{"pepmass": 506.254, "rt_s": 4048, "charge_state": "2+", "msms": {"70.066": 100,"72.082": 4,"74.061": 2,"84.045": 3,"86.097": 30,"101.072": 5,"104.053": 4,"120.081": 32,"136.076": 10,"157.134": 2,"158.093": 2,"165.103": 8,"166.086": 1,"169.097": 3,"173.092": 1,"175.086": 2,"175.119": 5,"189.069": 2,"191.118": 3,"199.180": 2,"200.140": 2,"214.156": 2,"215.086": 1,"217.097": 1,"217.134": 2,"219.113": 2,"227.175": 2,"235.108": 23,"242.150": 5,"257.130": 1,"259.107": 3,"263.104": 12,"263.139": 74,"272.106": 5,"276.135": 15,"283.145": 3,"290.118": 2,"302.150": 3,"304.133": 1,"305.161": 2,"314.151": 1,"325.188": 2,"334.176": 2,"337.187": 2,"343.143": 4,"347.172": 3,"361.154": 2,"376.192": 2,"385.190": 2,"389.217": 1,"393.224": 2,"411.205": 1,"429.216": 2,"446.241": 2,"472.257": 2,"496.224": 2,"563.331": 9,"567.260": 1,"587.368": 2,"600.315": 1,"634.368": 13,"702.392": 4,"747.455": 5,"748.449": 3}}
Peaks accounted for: 166.09 y1, 263.14 y2, 334.18 y3, 276.14 b2, 389.22 b3, 446.24 b4, 259.11 b2-17, 429.22 b4-17, 169.10 internal AP, 173.09 internal TA, 189.07 internal GM, 214.16 internal QI-28, 242.15 internal QI, 272.11 internal GMT-18, 290.12 internal GMT, 304.13 internal MTA, 361.15 internal GMTA, 70.07 imm. P, 74.06 imm. T, 84.05 imm. Q-17, 86.10 imm. L/I, 101.07 imm. Q, 104.05 imm. M, 120.08 imm. F
Interpretation: FQIGMTAPF [99%]
Formula: C48H70N10O12S
Share of listed intensity explained: 67%
Bond coverage: 6 of 8
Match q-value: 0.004
Observed mass: 1010.493 Da
Order not fixed by the main ion series: F1-Q2, M5-T6

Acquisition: Apparently 1 µg total protein injected on a Q Exactive with a 12 cm column at room temperature; acetic acid may have been used in extraction. The proteins had been digested by trypsin. Fragmentation by HCD.